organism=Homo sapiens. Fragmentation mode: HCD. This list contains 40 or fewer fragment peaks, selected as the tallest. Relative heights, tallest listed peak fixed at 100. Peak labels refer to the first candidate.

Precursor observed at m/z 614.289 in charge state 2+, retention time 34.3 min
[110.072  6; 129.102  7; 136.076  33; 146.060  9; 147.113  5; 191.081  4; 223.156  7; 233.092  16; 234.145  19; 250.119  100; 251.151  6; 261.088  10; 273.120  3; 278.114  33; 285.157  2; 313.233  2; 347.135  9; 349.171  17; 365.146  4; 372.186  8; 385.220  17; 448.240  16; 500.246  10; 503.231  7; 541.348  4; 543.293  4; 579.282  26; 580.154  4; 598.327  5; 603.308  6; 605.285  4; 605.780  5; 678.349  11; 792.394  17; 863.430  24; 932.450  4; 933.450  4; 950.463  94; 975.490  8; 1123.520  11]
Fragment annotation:
mz,ion
129.102,y1-H2O
136.076,imm(Y)
147.113,y1
234.145,y2
250.119,a2
261.088,b2-NH3
273.120,int SAN
278.114,b2
285.157,int ANV
347.135,b3-H2O
349.171,y3
365.146,b3
372.186,int SANV
448.240,y4
579.282,y5
605.285,precursor-H2O²⁺
605.780,precursor-NH3²⁺
678.349,y6
792.394,y7
863.430,y8
932.450,y9-H2O
933.450,y9-H2O+i
950.463,y9
Call: NYSANVMVDSK - near certain
Protein: Ras-related C3 botulinum toxin substrate 2 (RAC2, P15153); Organism: Homo sapiens; Measured neutral mass: 1226.563 Da; Stretches of unproven order: N1-Y2